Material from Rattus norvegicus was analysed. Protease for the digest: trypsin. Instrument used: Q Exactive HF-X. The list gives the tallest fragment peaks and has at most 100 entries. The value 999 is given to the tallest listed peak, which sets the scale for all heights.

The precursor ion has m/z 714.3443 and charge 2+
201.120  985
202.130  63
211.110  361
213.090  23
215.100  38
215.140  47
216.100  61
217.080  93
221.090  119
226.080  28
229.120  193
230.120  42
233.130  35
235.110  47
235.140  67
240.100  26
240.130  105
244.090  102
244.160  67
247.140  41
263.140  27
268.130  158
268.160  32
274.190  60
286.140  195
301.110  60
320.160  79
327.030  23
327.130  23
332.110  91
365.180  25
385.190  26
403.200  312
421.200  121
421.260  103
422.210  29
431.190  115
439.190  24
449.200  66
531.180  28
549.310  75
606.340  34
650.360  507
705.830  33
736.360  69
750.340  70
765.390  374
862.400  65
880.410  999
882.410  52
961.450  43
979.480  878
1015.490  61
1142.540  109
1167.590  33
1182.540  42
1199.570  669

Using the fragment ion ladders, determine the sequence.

The precursor m/z of 714.3443 at charge 2+ translates to a neutral mass of 1426.674 Da.

From the C-terminus, the y series, with water plus one proton (19.018) as its origin:
y2 274.190: +255.172 = a gap (could be R + V, in either order)
y3 421.260: +147.070 = F
y4 549.310: +128.050 = Q
y5 650.360: +101.050 = T
y6 765.390: +115.030 = D
y7 880.410: +115.020 = D
y8 979.480: +99.070 = V
y9 1142.540: +163.060 = Y
y10 1199.570: +57.030 = G
From the final y ion to the whole peptide (MH+): 228.11 = a gap (could be D + L/I, or E + V, or M + P, in either order)

We read the b series from the N-terminus, starting from a proton (1.007):
b2 229.120: +228.113 = a gap (could be D + L/I, or E + V, or M + P, in either order)
b3 286.140: +57.020 = G
b4 449.200: +163.060 = Y

Partial sequence: [228.113 Da]GYVDDTQF[255.172 Da].

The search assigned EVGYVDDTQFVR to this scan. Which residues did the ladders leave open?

EV accounts for the 228.113 gap (calc. 228.111).
VR accounts for the 255.172 gap (calc. 255.170).
Calculated mass 1426.673 Da; observed 1426.674 Da.

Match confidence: 0.99
Ions assigned: 201.120 a2; 211.110 b2-H2O; 217.080 DT internal; 221.090 GY internal; 229.120 b2; 263.140 YV internal; 268.130 b3-H2O; 274.190 y2; 286.140 b3; 320.160 VGY internal; 332.110 DDT internal; 421.260 y3; 431.190 b4-H2O; 449.200 b4; 549.310 y4; 650.360 y5; 705.830 prec-NH3 2+; 765.390 y6; 862.400 y7-H2O; 880.410 y7; 979.480 y8; 1142.540 y9; 1182.540 y10-NH3; 1199.570 y10